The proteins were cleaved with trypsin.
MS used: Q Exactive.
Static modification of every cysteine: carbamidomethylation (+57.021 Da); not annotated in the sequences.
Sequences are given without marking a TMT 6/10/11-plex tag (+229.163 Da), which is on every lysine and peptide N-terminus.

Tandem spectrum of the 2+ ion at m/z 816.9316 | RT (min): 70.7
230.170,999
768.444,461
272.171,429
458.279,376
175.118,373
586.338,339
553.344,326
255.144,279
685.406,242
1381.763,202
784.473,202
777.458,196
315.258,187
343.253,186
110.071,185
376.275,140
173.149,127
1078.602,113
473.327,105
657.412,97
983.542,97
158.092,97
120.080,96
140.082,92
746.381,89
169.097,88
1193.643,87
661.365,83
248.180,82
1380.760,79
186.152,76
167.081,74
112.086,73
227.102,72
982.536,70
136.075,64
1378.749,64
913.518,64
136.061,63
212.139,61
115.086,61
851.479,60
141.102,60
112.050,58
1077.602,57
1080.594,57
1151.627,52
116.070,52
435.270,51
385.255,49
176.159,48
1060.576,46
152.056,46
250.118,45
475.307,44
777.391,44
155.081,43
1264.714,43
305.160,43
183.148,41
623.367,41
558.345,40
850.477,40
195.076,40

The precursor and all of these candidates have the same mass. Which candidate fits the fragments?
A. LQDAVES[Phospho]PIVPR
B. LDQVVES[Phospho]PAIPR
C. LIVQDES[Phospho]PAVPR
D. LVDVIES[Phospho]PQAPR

Answer: B, LDQVVES[Phospho]PAIPR. Matching b and y ions: 4 for A, 10 for B, 3 for C and 3 for D.

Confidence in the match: 0.99
Peak identities: immonium R-NH3 at 112.086, int. PA-CO at 141.102, y1-NH3 at 158.092, int. PA at 169.097, y1 at 175.118, whole tag at 230.170, y2-NH3 at 255.144, y2 at 272.171, a1 at 315.258, b1 at 343.253, y3 at 385.255, b2 at 458.279, y5 at 553.344, a3 at 558.345, b3 at 586.338, a4 at 657.412, b4 at 685.406, b5 at 784.473, y8-H3PO4 at 850.477, b6 at 913.518, b7-H3PO4 at 982.536, y10-H3PO4 at 1077.602